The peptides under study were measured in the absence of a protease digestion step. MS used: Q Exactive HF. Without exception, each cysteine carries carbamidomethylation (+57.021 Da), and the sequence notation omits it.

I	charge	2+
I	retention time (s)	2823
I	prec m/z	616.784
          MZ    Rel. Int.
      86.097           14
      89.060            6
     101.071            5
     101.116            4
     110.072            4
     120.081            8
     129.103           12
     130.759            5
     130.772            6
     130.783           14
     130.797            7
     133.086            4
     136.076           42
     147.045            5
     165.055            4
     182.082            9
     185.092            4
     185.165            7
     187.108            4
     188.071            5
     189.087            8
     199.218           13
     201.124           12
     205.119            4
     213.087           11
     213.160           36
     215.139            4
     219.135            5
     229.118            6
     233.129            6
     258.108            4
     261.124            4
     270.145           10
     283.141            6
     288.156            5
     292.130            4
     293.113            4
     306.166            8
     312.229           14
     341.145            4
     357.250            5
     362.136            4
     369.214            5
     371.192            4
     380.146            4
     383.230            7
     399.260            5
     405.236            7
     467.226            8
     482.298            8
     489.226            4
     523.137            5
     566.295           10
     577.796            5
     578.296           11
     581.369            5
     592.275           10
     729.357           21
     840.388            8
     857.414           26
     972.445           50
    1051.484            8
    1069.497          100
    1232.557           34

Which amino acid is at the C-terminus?
Tyrosine, Y.

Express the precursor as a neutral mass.
The calculation (m/z − 1.00728) × 2 returns 1231.553 Da.

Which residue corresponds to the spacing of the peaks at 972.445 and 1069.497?
Gap of 97.052 observed, consistent with residue mass 97.053 for proline (P).

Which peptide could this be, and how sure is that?
YPDQYVREY 99%

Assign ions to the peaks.
182.082 y1; 467.226 y3; 566.295 y4; 729.357 y5; 857.414 y6; 972.445 y7; 1069.497 y8; 261.124 b2; 1051.484 b8; 293.113 y2-H2O; 840.388 y6-NH3; 233.129 a2; 1232.557 p; 185.092 int(PD-CO); 213.087 int(PD); 292.130 int(QY); 341.145 int(PDQ); 101.071 Imm-Q; 136.076 Imm-Y

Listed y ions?
y1, y3, y4, y5, y6, y7 and y8.

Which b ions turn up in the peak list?
b2 and b8.